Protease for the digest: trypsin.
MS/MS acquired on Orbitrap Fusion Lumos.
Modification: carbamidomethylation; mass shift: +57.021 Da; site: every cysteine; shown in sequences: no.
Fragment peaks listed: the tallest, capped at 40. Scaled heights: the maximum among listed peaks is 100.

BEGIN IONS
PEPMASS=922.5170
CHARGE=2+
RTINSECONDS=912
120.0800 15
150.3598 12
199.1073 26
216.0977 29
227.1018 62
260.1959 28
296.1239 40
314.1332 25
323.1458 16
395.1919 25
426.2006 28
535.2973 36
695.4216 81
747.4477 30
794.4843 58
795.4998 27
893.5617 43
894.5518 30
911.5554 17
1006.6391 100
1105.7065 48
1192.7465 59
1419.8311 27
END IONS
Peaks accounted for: y(9) (1006.6391), y(6) (695.4216), int(PE) (227.1018), y(11) (1192.7465), y(7) (794.4843), y(10) (1105.7065), y(8) (893.5617), int(PES-H2O) (296.1239), int(TN) (216.0977), b(4) (426.2006), y(2) (260.1959), int(PE-CO) (199.1073), int(PES) (314.1332), int(GQH) (323.1458)
Putative IDs:
- (-17.03)-QVTNPESVLVVGQHILK: 99%
Mods: cyclisation to pyroglutamate on the N-terminus
Error: -0.5 ppm
Bond coverage: 8 of 16
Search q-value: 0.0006